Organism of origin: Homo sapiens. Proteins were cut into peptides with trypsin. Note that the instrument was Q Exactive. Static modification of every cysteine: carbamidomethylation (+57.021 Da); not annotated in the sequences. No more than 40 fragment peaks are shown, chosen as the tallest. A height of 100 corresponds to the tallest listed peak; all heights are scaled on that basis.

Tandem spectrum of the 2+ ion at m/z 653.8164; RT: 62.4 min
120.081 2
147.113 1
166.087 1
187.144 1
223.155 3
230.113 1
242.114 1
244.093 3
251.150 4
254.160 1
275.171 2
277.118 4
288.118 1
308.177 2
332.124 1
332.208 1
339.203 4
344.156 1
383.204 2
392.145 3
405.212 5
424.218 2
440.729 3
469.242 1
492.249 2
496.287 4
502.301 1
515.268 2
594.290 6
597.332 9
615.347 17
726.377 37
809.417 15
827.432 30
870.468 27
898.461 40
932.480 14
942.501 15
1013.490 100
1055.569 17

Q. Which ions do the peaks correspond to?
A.
166.087	y1
254.160	b2
383.204	b3
496.287	b4
597.332	b5
726.377	b6
827.432	b7
898.461	b8
1013.490	b9
277.118	y2-NH3
392.145	y3-NH3
809.417	b7-H2O
405.212	b7-H2O 2+
440.729	b8-H2O 2+
870.468	a8
244.093	DQ internal
288.118	TAD internal
120.081	imm(F)

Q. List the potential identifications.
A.
1. RPELTETADQF [99%]

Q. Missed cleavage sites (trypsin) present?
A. Missed sites: 0.

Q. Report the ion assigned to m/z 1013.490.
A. mz=1013.490; ion=b9; description=the first 9 residues (RPELTETAD), charge 1+

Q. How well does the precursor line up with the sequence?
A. Calc. m/z 653.8173, error -1.4 ppm.